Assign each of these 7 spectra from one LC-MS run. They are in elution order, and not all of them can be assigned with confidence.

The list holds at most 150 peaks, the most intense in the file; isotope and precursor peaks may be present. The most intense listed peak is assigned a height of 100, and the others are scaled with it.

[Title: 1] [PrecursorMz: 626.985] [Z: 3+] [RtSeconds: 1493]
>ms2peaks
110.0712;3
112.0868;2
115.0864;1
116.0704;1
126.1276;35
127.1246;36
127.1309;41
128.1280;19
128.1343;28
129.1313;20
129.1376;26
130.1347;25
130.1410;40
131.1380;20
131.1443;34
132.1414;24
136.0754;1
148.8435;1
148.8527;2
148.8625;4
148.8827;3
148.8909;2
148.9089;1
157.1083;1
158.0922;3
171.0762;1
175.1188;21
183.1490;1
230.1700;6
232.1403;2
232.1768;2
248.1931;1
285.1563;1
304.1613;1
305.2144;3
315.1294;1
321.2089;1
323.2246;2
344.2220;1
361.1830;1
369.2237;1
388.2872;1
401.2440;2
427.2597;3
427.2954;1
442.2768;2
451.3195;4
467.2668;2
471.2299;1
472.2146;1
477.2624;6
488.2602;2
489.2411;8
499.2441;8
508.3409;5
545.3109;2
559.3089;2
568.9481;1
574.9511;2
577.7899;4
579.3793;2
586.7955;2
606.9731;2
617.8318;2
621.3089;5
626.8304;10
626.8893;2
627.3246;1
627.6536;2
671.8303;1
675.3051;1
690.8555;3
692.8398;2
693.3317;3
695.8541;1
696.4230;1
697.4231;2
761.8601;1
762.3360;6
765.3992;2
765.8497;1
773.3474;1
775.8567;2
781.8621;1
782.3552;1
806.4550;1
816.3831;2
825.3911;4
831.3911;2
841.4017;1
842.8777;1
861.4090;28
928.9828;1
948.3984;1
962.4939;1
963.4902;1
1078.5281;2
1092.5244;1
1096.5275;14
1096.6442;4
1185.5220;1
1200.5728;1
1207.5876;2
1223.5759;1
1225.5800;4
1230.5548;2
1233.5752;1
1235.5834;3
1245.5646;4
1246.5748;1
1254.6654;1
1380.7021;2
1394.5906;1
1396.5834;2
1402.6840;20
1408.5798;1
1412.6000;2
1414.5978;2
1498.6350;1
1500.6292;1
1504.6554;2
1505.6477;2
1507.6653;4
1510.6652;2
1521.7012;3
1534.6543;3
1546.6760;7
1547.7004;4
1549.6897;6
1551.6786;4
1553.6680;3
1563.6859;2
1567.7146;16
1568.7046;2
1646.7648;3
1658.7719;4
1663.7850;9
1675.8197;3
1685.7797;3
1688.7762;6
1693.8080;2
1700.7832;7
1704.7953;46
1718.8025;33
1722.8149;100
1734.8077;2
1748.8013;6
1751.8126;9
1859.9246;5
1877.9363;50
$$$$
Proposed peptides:
#1 (tmtpro)-GDK(tmtpro)GESGEQGER + a sodium ion in place of a proton (+21.982 Da) (site open) (confidence 40%)
Precursor neutral mass: 1877.933 Da
Fragment ions:
175.1188  y1
304.1613  y2
361.1830  y3
489.2411  y4
675.3051  y6
762.3360  y7
948.3984  y9
1380.7021  y10
690.8555  y10++
499.2441  b2
559.3089  b5++
695.8541  b8++
157.1083  y1-H2O
158.0922  y1-NH3
471.2299  y4-H2O
472.2146  y4-NH3
621.3089  parent-NH3+++
112.0868  R-NH3 immonium
305.2144  whole tag
126.1276  reporter
127.1246  reporter
127.1309  reporter
128.1280  reporter
128.1343  reporter
129.1313  reporter
129.1376  reporter
130.1347  reporter
130.1410  reporter
131.1380  reporter
131.1443  reporter
132.1414  reporter

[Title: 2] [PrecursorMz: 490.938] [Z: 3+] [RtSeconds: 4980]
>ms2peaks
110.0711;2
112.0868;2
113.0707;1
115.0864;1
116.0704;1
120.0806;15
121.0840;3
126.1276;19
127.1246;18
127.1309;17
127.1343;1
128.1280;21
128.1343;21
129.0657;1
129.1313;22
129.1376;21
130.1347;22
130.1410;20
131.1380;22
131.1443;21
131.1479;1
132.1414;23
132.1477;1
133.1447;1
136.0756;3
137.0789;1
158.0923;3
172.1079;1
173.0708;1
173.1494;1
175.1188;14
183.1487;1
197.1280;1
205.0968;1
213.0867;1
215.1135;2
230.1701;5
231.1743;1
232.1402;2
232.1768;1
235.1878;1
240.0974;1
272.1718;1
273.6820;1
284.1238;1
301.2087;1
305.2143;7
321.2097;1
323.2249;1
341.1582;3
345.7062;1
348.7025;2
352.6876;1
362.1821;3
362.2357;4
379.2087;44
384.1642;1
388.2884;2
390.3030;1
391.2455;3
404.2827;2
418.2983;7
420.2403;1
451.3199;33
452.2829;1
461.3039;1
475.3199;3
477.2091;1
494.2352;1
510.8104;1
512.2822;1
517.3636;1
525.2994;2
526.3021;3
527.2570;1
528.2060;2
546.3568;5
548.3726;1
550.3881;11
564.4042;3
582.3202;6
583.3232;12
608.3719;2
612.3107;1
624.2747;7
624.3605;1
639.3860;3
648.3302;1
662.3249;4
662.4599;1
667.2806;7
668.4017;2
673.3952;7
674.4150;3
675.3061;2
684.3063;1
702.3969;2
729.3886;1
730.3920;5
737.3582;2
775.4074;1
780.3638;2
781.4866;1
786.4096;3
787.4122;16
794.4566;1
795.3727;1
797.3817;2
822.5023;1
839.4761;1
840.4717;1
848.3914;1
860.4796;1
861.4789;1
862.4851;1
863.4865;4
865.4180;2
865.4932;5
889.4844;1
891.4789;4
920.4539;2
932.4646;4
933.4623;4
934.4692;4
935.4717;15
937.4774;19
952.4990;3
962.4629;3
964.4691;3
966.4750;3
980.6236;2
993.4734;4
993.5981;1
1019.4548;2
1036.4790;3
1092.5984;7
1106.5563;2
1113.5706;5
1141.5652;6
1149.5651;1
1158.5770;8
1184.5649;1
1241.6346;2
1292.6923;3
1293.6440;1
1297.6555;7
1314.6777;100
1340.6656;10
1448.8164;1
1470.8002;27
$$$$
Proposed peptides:
#1 (tmtpro)-LQQLPADFGR + a sodium ion in place of a proton (+21.982 Da) (site open) (confidence 90%)
Precursor neutral mass: 1469.792 Da
Fragment ions:
175.1188  y1
232.1402  y2
379.2087  y3
684.3063  y6
527.2570  y9++
418.2983  b1
546.3568  b2
674.4150  b3
1092.5984  b7
158.0923  y1-NH3
215.1135  y2-NH3
362.1821  y3-NH3
667.2806  y6-NH3
780.3638  y7-NH3
1036.4790  y9-NH3
390.3030  a1
1470.8002  parent
112.0868  R-NH3 immonium
120.0806  F immonium
305.2143  whole tag
126.1276  reporter
127.1246  reporter
127.1309  reporter
127.1343  reporter
128.1280  reporter
128.1343  reporter
129.1313  reporter
129.1376  reporter
130.1347  reporter
130.1410  reporter
131.1380  reporter
131.1443  reporter
131.1479  reporter
132.1414  reporter
132.1477  reporter
133.1447  reporter
121.0840  F immonium isotope

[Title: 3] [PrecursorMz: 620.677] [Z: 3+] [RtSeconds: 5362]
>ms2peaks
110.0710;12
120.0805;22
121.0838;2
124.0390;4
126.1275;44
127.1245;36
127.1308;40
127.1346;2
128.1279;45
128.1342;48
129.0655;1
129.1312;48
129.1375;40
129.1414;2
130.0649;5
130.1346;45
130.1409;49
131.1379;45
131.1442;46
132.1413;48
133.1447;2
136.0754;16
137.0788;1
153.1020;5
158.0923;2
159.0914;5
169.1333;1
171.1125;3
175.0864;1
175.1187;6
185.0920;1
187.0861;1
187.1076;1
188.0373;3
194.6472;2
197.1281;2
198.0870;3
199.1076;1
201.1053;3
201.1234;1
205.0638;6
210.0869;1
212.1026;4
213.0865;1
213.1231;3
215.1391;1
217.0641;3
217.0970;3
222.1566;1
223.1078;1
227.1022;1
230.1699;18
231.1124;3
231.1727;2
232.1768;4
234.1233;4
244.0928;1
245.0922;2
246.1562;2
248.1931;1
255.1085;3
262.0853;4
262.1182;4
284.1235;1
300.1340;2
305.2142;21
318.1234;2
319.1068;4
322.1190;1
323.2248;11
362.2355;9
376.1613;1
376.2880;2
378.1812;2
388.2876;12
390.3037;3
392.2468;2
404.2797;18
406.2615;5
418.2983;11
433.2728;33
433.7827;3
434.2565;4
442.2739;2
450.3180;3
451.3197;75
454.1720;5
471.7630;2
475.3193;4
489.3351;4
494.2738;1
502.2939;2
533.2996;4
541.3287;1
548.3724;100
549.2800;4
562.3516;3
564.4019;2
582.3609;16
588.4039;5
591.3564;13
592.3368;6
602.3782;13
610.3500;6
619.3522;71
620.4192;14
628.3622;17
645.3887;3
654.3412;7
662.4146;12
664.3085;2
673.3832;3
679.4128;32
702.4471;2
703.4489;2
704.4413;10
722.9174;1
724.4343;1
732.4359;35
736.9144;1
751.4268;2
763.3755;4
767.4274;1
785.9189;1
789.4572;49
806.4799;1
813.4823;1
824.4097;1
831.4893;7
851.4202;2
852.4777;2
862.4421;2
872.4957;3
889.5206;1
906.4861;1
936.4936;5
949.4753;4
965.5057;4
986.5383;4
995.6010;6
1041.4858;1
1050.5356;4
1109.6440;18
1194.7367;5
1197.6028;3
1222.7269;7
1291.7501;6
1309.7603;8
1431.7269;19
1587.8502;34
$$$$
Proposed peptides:
#1 (tmtpro)-GAWLGM(ox)NFNPK(tmtpro) with an M+1 precursor (confidence 99%)
PTMs: a TMTpro tag on the N-terminus, oxidation on M6 and a TMTpro tag on K11; Intensity explained: 63%; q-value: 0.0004; Precursor neutral mass: 1859.009 Da (M+1 peak)
Fragment ions:
451.3197  y1
548.3724  y2
662.4146  y3
362.2355  b1
433.2728  b2
732.4359  b4
789.4572  b5
936.4936  b6
1050.5356  b7
1197.6028  b8
645.3887  y3-NH3
872.4957  b6-CH4SO
986.5383  b7-CH4SO
591.3564  a3
704.4413  a4
171.1125  int. LG
205.0638  int. GM(ox)
212.1026  int. NP
234.1233  int. NF-CO
262.0853  int. M(ox)N
262.1182  int. NF
319.1068  int. GM(ox)N
376.1613  int. NFN
120.0805  F immonium
159.0914  W immonium
305.2142  whole tag
126.1275  reporter
127.1245  reporter
127.1308  reporter
127.1346  reporter
128.1279  reporter
128.1342  reporter
129.1312  reporter
129.1375  reporter
129.1414  reporter
130.1346  reporter
130.1409  reporter
131.1379  reporter
131.1442  reporter
132.1413  reporter
133.1447  reporter
121.0838  F immonium isotope

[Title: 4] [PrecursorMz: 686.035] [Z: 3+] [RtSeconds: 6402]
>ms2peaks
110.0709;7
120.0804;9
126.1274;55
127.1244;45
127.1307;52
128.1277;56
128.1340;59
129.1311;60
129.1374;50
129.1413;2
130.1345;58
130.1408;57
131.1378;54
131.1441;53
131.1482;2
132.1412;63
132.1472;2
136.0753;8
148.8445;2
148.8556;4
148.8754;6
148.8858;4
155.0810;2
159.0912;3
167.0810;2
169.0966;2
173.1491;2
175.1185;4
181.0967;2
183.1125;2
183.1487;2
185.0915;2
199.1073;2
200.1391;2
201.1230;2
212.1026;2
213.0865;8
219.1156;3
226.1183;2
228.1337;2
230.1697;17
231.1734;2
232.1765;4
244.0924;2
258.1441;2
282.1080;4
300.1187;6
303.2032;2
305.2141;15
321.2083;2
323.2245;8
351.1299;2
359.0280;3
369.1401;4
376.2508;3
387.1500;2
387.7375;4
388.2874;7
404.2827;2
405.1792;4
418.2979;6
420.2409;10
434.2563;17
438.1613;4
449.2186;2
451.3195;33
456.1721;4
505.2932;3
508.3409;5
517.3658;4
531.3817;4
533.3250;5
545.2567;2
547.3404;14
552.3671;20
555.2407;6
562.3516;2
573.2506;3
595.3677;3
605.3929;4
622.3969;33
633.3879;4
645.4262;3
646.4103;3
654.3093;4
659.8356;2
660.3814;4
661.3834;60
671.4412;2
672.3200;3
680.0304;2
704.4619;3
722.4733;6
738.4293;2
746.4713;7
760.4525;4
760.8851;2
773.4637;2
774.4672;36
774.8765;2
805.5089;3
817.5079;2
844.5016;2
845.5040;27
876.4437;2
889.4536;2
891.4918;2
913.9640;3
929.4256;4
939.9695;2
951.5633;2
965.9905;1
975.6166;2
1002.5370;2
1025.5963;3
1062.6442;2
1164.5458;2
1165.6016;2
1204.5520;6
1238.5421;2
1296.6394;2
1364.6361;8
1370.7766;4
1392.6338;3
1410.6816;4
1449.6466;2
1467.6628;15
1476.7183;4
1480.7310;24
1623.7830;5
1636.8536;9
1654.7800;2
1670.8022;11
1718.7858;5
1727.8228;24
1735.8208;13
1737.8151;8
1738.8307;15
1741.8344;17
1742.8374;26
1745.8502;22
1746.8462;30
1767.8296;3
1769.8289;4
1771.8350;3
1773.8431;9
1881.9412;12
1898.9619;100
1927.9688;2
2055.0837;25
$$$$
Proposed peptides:
#1 (tmtpro)-DLLNMYIETEGK(tmtpro) and a sodium ion in place of a proton (+21.982 Da), position not fixed by the fragments (confidence 40%)
Precursor neutral mass: 2055.083 Da
Fragment ions:
451.3195  y1
508.3409  y2
738.4293  y4
889.4536  y5
1002.5370  y6
1165.6016  y7
1296.6394  y8
1410.6816  y9
1636.8536  y11
420.2409  b1
533.3250  b2
646.4103  b3
760.4525  b4
891.4918  b5
680.0304  parent-H2O+++
136.0753  Y immonium
305.2141  whole tag
126.1274  reporter
127.1244  reporter
127.1307  reporter
128.1277  reporter
128.1340  reporter
129.1311  reporter
129.1374  reporter
129.1413  reporter
130.1345  reporter
130.1408  reporter
131.1378  reporter
131.1441  reporter
131.1482  reporter
132.1412  reporter
132.1472  reporter

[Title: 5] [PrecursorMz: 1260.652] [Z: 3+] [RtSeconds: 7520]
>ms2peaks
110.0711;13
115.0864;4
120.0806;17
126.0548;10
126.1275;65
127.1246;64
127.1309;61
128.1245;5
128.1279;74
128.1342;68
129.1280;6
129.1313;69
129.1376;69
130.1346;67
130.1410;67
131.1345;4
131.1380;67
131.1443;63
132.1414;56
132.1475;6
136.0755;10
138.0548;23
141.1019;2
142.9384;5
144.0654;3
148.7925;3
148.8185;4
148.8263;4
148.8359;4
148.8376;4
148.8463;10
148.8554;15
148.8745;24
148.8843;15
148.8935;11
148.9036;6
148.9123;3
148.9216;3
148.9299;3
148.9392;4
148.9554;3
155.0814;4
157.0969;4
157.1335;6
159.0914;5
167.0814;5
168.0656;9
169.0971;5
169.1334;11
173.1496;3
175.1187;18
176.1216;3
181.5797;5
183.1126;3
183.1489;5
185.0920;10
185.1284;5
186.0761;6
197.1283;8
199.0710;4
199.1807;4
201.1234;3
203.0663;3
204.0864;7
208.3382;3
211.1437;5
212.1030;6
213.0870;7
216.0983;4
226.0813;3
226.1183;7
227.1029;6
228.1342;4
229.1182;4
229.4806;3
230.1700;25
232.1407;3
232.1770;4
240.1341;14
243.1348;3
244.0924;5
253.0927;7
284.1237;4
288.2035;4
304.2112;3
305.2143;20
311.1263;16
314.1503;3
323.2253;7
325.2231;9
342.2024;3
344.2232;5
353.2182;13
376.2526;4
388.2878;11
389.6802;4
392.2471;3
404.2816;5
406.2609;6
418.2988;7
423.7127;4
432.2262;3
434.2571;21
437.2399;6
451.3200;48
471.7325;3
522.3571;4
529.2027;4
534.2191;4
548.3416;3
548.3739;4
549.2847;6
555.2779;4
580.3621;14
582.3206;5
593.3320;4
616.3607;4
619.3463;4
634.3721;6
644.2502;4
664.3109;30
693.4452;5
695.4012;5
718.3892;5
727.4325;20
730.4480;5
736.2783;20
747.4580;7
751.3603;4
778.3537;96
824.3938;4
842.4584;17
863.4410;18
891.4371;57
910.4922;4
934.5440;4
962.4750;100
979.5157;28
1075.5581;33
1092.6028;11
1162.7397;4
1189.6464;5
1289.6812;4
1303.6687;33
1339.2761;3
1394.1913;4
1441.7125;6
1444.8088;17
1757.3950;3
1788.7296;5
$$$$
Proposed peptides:
#1 (tmtpro)-EDDNIAIIDVPVPSFSDSDPAAIIHDFEK(tmtpro) with an M+2 precursor (confidence 99%)
PTMs: a TMTpro tag on the N-terminus and a TMTpro tag on K29; Intensity explained: 73%; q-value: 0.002; Precursor neutral mass: 3778.934 Da (M+2 peak)
Fragment ions:
451.3200  y1
580.3621  y2
727.4325  y3
842.4584  y4
979.5157  y5
1092.6028  y6
1444.8088  y10
434.2571  b1
549.2847  b2
664.3109  b3
778.3537  b4
891.4371  b5
962.4750  b6
1075.5581  b7
1303.6687  b9
406.2609  a1
863.4410  a5
141.1019  int. PA-CO
157.0969  int. PS-CO
157.1335  int. IA-CO
167.0814  int. PS-H2O
169.0971  int. PA
169.1334  int. VP-CO
185.0920  int. PS
185.1284  int. IA
197.1283  int. VP
201.1234  int. ID-CO
203.0663  int. SD
213.0870  int. DP
228.1342  int. NI
229.1182  int. ID
240.1341  int. PAA
253.0927  int. HD
284.1237  int. DPA
342.2024  int. IID
353.2182  int. PAAI
529.2027  int. HDFE
534.2191  int. PSFSD
110.0711  H immonium
120.0806  F immonium
305.2143  whole tag
126.1275  reporter
127.1246  reporter
127.1309  reporter
128.1245  reporter
128.1279  reporter
128.1342  reporter
129.1280  reporter
129.1313  reporter
129.1376  reporter
130.1346  reporter
130.1410  reporter
131.1345  reporter
131.1380  reporter
131.1443  reporter
132.1414  reporter
132.1475  reporter

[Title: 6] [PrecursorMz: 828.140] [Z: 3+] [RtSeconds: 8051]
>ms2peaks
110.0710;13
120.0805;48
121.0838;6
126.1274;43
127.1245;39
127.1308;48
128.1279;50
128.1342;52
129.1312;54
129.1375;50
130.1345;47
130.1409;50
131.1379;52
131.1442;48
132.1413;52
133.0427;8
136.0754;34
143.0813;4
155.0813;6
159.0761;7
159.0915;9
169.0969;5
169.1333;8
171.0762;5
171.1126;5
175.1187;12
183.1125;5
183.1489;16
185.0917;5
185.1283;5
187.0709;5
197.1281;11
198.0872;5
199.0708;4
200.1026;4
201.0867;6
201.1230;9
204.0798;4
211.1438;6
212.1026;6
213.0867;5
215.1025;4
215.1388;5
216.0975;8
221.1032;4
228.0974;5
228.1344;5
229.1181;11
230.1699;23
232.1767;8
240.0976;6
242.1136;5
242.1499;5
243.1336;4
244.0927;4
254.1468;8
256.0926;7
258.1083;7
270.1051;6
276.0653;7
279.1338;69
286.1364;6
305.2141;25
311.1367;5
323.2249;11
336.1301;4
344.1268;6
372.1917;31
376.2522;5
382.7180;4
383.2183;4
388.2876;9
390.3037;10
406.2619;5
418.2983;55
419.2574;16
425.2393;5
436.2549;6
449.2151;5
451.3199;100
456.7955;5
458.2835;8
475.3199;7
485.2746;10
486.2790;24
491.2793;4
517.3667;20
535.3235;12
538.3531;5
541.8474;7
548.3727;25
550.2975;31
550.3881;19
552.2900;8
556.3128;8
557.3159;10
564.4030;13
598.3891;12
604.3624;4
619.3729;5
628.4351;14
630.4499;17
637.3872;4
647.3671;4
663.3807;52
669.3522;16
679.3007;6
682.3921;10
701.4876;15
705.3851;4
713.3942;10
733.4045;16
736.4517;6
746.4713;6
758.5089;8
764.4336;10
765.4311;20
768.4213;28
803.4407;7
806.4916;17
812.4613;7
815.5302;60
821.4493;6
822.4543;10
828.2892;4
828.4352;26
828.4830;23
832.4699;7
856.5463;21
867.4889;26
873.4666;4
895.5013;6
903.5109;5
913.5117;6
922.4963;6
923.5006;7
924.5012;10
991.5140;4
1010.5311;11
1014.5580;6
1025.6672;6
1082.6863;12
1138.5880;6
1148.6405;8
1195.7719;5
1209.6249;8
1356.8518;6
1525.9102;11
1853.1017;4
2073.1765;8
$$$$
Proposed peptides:
#1 (tmtpro)-LVLAGGPLGIMQAVLDHTIPY (confidence 99%)
PTMs: a TMTpro tag on the N-terminus; Intensity explained: 45%; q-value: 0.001; Precursor neutral mass: 2481.398 Da
Fragment ions:
279.1338  y2
418.2983  b1
517.3667  b2
630.4499  b3
701.4876  b4
758.5089  b5
815.5302  b6
1025.6672  b8
1082.6863  b9
1195.7719  b10
1525.9102  b13
1853.1017  b16
1010.5311  y9-H2O
1138.5880  y10-H2O
2073.1765  b18-H2O
390.3037  a1
212.1026  int. GGP
242.1499  int. LAG
110.0710  H immonium
136.0754  Y immonium
305.2141  whole tag
126.1274  reporter
127.1245  reporter
127.1308  reporter
128.1279  reporter
128.1342  reporter
129.1312  reporter
129.1375  reporter
130.1345  reporter
130.1409  reporter
131.1379  reporter
131.1442  reporter
132.1413  reporter

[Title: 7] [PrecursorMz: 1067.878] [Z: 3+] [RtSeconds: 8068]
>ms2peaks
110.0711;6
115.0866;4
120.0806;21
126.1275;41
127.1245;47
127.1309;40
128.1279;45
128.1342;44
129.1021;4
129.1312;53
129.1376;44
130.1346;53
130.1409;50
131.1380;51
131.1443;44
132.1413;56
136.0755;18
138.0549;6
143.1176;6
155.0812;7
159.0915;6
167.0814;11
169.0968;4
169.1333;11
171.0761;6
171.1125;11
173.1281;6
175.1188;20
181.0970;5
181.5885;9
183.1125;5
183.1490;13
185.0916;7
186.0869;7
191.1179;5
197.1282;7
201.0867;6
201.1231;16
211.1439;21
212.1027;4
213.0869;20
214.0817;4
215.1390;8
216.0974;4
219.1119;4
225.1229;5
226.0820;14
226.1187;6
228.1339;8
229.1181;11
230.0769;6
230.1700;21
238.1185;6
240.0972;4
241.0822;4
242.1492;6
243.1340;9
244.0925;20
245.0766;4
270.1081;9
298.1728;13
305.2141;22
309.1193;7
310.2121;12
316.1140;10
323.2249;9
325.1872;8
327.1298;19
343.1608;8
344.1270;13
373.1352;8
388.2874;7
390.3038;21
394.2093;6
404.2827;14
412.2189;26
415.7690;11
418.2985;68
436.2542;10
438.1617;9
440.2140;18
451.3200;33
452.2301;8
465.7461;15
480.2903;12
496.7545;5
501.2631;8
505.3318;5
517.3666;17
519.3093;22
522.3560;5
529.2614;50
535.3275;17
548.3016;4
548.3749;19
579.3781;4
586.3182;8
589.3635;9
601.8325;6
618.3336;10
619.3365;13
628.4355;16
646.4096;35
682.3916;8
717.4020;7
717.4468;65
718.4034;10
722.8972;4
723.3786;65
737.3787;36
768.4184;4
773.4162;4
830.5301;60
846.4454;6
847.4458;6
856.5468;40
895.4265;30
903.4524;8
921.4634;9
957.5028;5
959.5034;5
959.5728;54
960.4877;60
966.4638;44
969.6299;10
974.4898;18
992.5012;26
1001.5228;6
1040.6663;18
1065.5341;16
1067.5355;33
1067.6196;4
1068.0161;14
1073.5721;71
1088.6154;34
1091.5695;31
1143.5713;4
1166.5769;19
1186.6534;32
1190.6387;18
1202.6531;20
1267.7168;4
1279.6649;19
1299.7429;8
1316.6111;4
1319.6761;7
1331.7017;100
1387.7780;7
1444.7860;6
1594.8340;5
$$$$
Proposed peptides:
#1 (tmtpro)-LVEALEENELTSLAEDLLGQ(deam)AEPDGGLA (confidence 85%)
PTMs: a TMTpro tag on the N-terminus and deamidation on Q20; Intensity explained: 45%; Precursor neutral mass: 3200.612 Da
Fragment ions:
529.2614  y6
418.2985  b1
517.3666  b2
646.4096  b3
717.4468  b4
830.5301  b5
959.5728  b6
1088.6154  b7
1202.6531  b8
1331.7017  b9
1444.7860  b10
242.1492  y3-H2O
390.3038  a1
228.1339  int. GGL
230.0769  int. DGG
270.1081  int. PDG
316.1140  int. AED
327.1298  int. PDGG
343.1608  int. DGGL
373.1352  int. EEN
440.2140  int. PDGGL
305.2141  whole tag
126.1275  reporter
127.1245  reporter
127.1309  reporter
128.1279  reporter
128.1342  reporter
129.1312  reporter
129.1376  reporter
130.1346  reporter
130.1409  reporter
131.1380  reporter
131.1443  reporter
132.1413  reporter

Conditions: Biological source: Mus musculus. For digestion, trypsin was used. The data come from Orbitrap Fusion Lumos.